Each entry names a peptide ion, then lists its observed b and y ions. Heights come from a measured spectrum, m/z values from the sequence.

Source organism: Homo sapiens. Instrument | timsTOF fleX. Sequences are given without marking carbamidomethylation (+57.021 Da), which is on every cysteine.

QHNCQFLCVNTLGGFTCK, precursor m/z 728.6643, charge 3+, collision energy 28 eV
408.191 224 y3
464.708 896 b7^2
544.724 541 b8^2
548.776 644 y10^2
555.260 458 y4
612.281 159 y5
628.792 336 y11^2
651.279 747 b10^2
668.257 794 b5
669.302 999 y6
701.803 635 b11^2
758.345 663 b12^2
782.387 691 y7
786.856 448 b13^2
815.325 373 b6
883.434 373 y8
888.901 831 b15^2
928.409 327 b7
997.477 448 y9
1028.464 93 y17^2
1088.440 299 b8
1096.546 261 y10
1187.508 261 b9

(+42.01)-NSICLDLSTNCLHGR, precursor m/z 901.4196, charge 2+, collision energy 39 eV
482.283 850 y4
857.405 194 y7
858.403 999 b7
944.437 373 y8
945.435 701 b8
1320.556 492 b11

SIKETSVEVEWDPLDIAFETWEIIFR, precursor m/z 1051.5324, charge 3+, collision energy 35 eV
322.187 403 y2
435.271 365 y3
548.355 403 y4
964.525 730 y7
1093.568 807 y8
1102.563 999 b10

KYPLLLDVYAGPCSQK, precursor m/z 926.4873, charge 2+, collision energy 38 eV
502.302 940 b4
619.287 470 y5
676.308 705 y6
728.471 392 b6
747.345 646 y7
843.497 176 b7
910.409 999 y8
942.566 529 b8
1009.477 431 y9
1105.629 901 b9
1124.504 470 y10
1237.588 411 y11
1490.771 176 b13

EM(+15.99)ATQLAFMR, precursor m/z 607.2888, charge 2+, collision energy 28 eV
453.228 411 y3
524.265 540 y4
577.229 611 b5
637.349 999 y5
690.313 317 b6
761.350 282 b7
765.408 811 y6
866.455 482 y7
937.492 364 y8
1039.459 388 b9

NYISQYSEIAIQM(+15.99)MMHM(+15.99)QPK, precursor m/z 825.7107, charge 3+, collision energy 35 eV
278.114 999 b2
372.224 360 y3
391.198 616 b3
478.230 911 b4
519.260 328 y4
533.221 791 y8^2
653.792 759 y10^2
656.318 679 y5
689.311 384 y11^2
745.853 591 y12^2
787.359 456 y6
810.374 88 y13^2
853.890 400 y14^2
935.422 360 y15^2
999.451 727 y16^2
1042.967 975 y17^2
1099.509 847 y18^2
1181.041 488 y19^2

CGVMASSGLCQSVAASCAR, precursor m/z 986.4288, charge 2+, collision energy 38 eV
317.128 513 b3
519.205 999 b5
564.256 500 y5
606.237 402 b6
635.293 513 y6
693.269 611 b7
821.393 721 y8
863.375 139 b9
1023.406 819 b10
1109.483 139 y10
1222.567 721 y11
1279.588 486 y12
1366.620 319 y13
1453.652 652 y14
1524.689 402 y15

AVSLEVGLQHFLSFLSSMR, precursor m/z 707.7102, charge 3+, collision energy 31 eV
480.223 455 y4
500.271 326 b5
593.308 356 y5
761.895 99 y13^2
811.430 841 y14^2
827.408 445 y7
875.951 999 y15^2
932.493 445 y16^2
976.009 425 y17^2

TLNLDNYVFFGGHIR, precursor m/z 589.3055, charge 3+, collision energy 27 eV
442.266 407 b4
539.305 277 y5
662.825 461 y11^2
686.373 430 y6
776.389 999 y13^2
833.442 577 y7
834.399 400 b7
933.468 184 b8
1209.616 254 y10